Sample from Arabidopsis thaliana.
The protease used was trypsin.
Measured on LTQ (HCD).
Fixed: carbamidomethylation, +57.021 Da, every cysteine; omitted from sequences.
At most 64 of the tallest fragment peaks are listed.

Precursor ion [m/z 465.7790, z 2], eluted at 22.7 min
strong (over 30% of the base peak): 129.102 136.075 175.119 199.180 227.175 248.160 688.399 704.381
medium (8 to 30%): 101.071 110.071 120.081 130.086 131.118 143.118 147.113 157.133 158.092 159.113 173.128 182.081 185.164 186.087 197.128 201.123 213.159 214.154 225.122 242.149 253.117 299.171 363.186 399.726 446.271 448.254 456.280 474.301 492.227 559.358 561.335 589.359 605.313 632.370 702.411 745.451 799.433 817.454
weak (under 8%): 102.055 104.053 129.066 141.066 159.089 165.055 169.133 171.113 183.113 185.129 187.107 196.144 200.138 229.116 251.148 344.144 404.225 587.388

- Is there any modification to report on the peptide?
  Modifications to report: none.

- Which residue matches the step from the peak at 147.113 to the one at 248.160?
  With a residue mass of 101.048, threonine (T) matches the gap of 101.047.

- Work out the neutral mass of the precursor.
  Mass (neutral) 929.543 Da, computed as (m/z − 1.00728) × 2.

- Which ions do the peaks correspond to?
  [(147.113, "y1 +K"), (248.160, "y2 +T"), (363.186, "y3 +D"), (492.227, "y4 +E"), (605.313, "y5 +L"), (704.381, "y6 +V"), (227.175, "b2 +II"), (129.102, "y1-H2O"), (130.086, "y1-NH3"), (199.180, "a2"), (102.055, "immonium E")]

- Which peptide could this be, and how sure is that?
  IIVLEDTK, probability 0.99
Likely interfering peptide: IDDIVTVR (2+, m/z 465.77): y1 175.119, b2 229.116, b3 344.144, y4 474.301, y5 587.388, y6 702.411